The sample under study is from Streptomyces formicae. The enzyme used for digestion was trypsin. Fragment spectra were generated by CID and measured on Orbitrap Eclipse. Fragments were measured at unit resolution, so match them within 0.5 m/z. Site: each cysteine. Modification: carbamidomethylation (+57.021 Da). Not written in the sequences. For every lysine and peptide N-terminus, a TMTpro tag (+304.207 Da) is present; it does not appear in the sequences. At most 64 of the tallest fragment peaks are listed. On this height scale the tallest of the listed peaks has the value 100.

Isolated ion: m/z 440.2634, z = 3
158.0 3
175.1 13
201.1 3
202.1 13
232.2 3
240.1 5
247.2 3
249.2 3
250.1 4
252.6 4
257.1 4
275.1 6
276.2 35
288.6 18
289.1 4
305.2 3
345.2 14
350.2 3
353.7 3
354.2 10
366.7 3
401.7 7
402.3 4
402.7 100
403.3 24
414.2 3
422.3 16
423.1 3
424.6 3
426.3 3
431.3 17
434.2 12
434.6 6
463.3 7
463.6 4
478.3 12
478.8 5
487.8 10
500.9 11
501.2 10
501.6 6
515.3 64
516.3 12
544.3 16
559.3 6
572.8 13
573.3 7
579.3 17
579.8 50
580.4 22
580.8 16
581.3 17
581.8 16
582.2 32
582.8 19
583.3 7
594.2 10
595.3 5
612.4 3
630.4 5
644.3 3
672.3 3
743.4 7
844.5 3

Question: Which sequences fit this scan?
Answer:
- RDLDGIIGR [99%]

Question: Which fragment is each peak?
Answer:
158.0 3 y1-NH3
175.1 13 y1
201.1 3 ?
202.1 13 ?
232.2 3 y2
240.1 5 ?
247.2 3 ?
249.2 3 ?
250.1 4 ?
252.6 4 ?
257.1 4 ?
275.1 6 ?
276.2 35 ?
288.6 18 b2(2+)
289.1 4 ?
305.2 3 ?
345.2 14 y3
350.2 3 ?
353.7 3 ?
354.2 10 ?
366.7 3 ?
401.7 7 ?
402.3 4 ?
402.7 100 b4(2+)
403.3 24 ?
414.2 3 ?
422.3 16 b5-H2O(2+)
423.1 3 ?
424.6 3 ?
426.3 3 ?
431.3 17 b5(2+)
434.2 12 precursor-H2O(3+)
434.6 6 ?
463.3 7 ?
463.6 4 ?
478.3 12 ?
478.8 5 ?
487.8 10 b6(2+)
500.9 11 ?
501.2 10 ?
501.6 6 ?
515.3 64 y5
516.3 12 y5 M+1
544.3 16 b7(2+)
559.3 6 b2-NH3
572.8 13 b8(2+)
573.3 7 ?
579.3 17 ?
579.8 50 ?
580.4 22 ?
580.8 16 ?
581.3 17 ?
581.8 16 ?
582.2 32 ?
582.8 19 ?
583.3 7 ?
594.2 10 ?
595.3 5 ?
612.4 3 ?
630.4 5 y6
644.3 3 ?
672.3 3 b3-NH3
743.4 7 y7
844.5 3 ?

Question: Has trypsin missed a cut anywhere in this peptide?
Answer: The sequence shows 1: after R1.